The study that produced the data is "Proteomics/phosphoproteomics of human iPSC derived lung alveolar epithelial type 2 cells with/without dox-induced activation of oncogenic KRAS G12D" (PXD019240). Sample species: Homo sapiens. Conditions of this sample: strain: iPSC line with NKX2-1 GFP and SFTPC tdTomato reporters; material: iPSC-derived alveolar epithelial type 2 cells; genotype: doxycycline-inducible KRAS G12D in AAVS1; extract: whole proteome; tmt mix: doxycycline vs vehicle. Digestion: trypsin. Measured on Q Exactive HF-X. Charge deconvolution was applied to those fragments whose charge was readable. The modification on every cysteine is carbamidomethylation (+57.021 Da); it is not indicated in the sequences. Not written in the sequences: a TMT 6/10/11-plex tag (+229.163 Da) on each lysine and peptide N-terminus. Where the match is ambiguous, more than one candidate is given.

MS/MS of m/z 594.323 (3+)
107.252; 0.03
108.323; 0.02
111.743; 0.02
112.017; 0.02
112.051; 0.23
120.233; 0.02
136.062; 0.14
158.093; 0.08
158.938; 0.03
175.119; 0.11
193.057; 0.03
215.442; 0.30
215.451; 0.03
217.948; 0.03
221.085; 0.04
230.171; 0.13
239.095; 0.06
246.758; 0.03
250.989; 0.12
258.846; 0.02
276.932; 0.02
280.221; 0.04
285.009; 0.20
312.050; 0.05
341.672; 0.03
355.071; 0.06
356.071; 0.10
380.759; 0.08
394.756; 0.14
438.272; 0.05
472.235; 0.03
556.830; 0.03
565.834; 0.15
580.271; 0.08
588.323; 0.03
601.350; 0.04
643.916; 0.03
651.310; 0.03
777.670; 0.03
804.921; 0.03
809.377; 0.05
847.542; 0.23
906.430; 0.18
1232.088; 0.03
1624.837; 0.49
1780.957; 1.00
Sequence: KSNSPGTASSGSSR [0.90]
Molecular formula: C66[13C]8H127N21[15N]2O27 | Bonds covered: 6 of 13 | Protein's organism: Homo sapiens | Observed mass: 1779.947 Da | Order taken from the database: K1-N3, G6-T7, S9-S13
Assignments: 175.119 is y1 +R | 580.271 is y6 | 651.310 is y7 +A | 809.377 is y9 +GT | 906.430 is y10 +P | 394.756 is b3++ +KSN | 438.272 is b4++ +S | 565.834 is b7++ +PGT | 601.350 is b8++ +A | 158.093 is y1-NH3 | 556.830 is b7-H2O++ | 588.323 is prec-H2O+++ | 1780.957 is prec | 230.171 is tag ion